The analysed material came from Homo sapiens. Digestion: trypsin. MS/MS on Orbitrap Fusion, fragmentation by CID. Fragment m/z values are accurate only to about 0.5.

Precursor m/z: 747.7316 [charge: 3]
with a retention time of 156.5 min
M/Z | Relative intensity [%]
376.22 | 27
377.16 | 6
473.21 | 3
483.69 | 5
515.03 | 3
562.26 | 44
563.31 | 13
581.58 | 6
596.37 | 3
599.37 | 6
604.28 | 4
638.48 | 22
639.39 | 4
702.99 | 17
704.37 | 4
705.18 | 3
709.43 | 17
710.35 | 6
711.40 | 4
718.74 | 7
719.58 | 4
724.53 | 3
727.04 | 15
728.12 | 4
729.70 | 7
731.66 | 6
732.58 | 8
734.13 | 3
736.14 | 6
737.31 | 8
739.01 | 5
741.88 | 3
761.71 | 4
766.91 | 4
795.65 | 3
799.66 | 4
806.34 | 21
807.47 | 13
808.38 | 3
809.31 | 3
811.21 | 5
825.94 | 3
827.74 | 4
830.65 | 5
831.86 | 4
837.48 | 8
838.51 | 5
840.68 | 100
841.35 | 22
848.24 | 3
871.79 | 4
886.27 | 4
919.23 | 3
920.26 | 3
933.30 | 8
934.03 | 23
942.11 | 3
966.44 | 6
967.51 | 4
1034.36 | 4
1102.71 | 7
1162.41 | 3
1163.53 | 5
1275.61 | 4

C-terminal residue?
K, lysine.

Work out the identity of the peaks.
376.22 [y1], 562.26 [y2], 709.43 [y3], 837.48 [y4], 966.44 [y5], 604.28 [y7^2+], 806.34 [b5], 1034.36 [b7], 1275.61 [b9], 638.48 [b9^2+], 702.99 [b10^2+], 766.91 [b11^2+], 840.68 [b12^2+], 377.16 [y1 isotope], 563.31 [y2 isotope], 710.35 [y3 isotope], 807.47 [b5 isotope], 838.51 [y4 isotope], 967.51 [y5 isotope]

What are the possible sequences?
[TMT6plex]-VQEGYPMQIEQFWK[TMT6plex], 99%

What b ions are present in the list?
b5, b7, b9, b10, b11 and b12.

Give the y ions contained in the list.
y1, y2, y3, y4, y5 and y7.

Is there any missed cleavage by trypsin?
Missed cleavages: none.